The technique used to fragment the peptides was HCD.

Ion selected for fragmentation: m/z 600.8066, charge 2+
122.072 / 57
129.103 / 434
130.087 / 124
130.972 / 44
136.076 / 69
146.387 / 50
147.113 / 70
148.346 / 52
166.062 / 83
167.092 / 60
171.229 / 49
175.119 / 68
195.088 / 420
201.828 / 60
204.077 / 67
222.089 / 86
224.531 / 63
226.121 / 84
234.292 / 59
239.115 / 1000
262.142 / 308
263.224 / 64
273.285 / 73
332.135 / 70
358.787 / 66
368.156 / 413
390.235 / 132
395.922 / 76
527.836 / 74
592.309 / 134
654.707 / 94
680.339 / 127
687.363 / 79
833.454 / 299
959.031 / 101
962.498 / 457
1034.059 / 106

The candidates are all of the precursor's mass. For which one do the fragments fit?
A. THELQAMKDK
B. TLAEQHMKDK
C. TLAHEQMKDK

THELQAMKDK, listed as A. Totals of matched b and y ions: 9 for A, 4 for B and 4 for C.

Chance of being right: 99%
Peaks accounted for: {"y1-H2O": 129.103, "y1-NH3": 130.087, "y1": 147.113, "b2": 239.115, "y2": 262.142, "b3": 368.156, "y3": 390.235, "y5": 592.309, "b6": 680.339, "y7": 833.454, "y8": 962.498}